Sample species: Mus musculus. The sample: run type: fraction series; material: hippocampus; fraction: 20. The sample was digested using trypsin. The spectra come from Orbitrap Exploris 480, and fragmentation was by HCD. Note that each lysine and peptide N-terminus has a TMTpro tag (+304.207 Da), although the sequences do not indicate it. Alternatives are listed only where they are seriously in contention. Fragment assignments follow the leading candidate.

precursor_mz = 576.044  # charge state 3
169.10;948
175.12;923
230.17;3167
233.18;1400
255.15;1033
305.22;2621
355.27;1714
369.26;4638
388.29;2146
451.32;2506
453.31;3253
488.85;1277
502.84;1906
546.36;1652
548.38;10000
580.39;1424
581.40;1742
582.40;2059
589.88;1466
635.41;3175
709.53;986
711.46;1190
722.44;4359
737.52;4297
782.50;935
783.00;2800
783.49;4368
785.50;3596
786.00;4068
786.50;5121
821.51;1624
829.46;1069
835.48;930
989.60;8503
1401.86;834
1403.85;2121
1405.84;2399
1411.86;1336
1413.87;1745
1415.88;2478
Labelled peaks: y2 = 548.38, y7 = 989.60, b1(2+) = 369.26, y4 = 722.44, b1 = 737.52, b3(2+) = 453.31, y3 = 635.41, cleaved tag = 305.22, y1 = 451.32, b4(2+) = 502.84, b5(2+) = 546.36, y5 = 821.51, b6(2+) = 589.88, a1 = 709.53, internal PA = 169.10
Peptide: KPAVSSPK [0.99]
Modifications: only the fixed ones | Formula: C60[13C]21H139N13[15N]6O20 | Matched intensity: 50% | Protein match: Microtubule-associated tumor suppressor candidate 2 homolog (Mtus2, Q3UHD3) | Position in protein: 933-940 | Protein's organism: Mus musculus | Order not shown by the fragments: P2-A3